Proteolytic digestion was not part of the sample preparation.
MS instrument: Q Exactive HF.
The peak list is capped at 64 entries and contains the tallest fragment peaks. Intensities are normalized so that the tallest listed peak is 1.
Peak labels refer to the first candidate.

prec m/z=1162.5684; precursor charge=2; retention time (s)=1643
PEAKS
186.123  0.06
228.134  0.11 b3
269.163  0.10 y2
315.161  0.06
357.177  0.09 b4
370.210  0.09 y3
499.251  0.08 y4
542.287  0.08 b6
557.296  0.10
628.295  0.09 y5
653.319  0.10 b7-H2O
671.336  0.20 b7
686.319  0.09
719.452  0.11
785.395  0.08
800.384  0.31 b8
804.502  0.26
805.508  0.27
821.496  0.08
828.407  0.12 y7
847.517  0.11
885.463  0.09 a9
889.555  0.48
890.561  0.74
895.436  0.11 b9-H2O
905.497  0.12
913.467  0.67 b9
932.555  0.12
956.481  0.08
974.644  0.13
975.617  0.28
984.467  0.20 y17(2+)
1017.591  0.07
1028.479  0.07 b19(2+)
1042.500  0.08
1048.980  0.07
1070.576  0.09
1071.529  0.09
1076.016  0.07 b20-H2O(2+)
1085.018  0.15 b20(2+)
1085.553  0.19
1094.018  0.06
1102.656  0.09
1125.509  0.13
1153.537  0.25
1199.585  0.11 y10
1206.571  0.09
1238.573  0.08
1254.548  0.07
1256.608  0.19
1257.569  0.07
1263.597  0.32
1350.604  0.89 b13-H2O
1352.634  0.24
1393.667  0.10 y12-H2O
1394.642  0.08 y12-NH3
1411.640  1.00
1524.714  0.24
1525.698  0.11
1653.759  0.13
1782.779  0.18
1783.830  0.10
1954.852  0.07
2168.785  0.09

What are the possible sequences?
1) GAVEGKEELPDENKSLEETLH [99%]

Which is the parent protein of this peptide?
Caveolae-associated protein 2 (CAVIN2, O95810), residues 178 to 198.

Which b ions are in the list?
b3, b4, b6, b7, b8, b9, b19 and b20.

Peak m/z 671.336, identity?
The peak at m/z 671.336 is b7: the first 7 residues (GAVEGKE), charge 1+.

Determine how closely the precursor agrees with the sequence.
The expected m/z is 1162.5663, making the error +1.8 ppm.